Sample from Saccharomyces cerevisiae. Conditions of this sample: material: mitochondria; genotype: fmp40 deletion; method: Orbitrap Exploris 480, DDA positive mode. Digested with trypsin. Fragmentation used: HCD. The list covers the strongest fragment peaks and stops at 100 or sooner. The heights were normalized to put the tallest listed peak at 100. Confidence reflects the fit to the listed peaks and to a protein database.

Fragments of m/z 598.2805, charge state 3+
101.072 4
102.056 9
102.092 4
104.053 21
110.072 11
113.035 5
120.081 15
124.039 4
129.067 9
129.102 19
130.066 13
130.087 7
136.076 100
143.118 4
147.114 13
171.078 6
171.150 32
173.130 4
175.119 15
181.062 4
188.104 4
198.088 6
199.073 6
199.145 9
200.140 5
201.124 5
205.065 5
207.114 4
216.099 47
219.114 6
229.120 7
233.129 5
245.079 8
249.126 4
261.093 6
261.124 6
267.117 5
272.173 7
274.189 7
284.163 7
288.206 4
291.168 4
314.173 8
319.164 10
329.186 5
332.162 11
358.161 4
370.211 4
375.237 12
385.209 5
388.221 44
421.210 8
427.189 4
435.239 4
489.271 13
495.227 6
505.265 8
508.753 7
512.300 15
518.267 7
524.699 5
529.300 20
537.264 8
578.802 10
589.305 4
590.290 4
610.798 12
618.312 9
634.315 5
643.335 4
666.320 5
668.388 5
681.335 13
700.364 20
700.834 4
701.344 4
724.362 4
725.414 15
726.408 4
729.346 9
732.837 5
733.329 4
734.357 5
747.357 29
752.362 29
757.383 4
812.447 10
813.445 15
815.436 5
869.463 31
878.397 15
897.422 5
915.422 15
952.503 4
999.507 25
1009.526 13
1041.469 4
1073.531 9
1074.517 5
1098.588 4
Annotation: 175.119 y1, 288.206 y2, 375.237 y3, 512.300 y4, 668.388 y6, 725.414 y7, 812.447 y8, 869.463 y9, 435.239 y9^2, 508.753 y10^2, 1073.531 y11, 537.264 y11^2, 610.798 y12^2, 732.837 y14^2, 216.099 b2, 329.186 b3, 952.503 y10-CH4SO, 1009.526 y11-CH4SO, 505.265 y11-CH4SO^2, 578.802 y12-CH4SO^2, 666.320 y13-H2O^2, 700.834 y14-CH4SO^2, 198.088 b2-H2O, 199.073 b2-NH3, 427.189 b4-NH3, 188.104 a2, 358.161 LDE internal, 102.056 immonium E, 104.053 immonium M, 110.072 immonium H, 120.081 immonium F
Proposed peptides:
1. TNLDEFGM[Oxidation]GSGGVHSIR - 90%
2. KEYPYAYMEETPGSK - 5%
Modifications: oxidation on M8
Monoisotopic mass: 1791.8210 Da
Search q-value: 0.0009
From protein: Glutamyl-tRNA(Gln) amidotransferase subunit A, mitochondrial (HER2, Q03557)
Measured neutral mass: 1791.820 Da